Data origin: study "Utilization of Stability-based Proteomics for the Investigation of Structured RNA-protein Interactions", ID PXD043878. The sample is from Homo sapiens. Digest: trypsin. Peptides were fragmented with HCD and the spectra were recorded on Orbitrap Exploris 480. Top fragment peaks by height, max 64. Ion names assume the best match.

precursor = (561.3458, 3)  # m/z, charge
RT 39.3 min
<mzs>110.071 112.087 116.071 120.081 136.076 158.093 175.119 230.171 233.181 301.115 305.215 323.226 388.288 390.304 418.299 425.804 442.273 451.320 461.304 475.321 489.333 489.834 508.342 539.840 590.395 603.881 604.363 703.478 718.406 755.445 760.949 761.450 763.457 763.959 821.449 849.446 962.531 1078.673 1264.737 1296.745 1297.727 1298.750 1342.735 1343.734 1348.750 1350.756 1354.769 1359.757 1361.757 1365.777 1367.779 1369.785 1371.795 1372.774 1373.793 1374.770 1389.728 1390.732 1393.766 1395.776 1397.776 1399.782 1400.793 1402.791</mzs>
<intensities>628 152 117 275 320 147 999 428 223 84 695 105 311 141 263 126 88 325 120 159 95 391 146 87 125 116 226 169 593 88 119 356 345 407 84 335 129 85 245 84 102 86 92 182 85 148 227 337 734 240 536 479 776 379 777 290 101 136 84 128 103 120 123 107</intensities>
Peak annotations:
175.119	y1
1078.673	y6
539.840	y6(2+)
1264.737	y8
418.299	b1
475.321	b2
604.363	b3
718.406	b4
849.446	b5
962.531	b6
158.093	y1-NH3
590.395	y2-NH3
703.478	y3-NH3
390.304	a1
821.449	a5
301.115	GEN internal
112.087	immonium R-NH3
305.215	tag ion
Candidate sequences: {"[TMTpro]-LGENMILK[TMTpro]R": "99%"}
Calculated monoisotopic mass: 1681.0206 Da
Error: -3.0 ppm
Intensity explained: 29%
Backbone bonds with an ion: 7 of 8
Protein match: Elongation factor Ts, mitochondrial (TSFM, P43897)
Precursor neutral mass: 1681.016 Da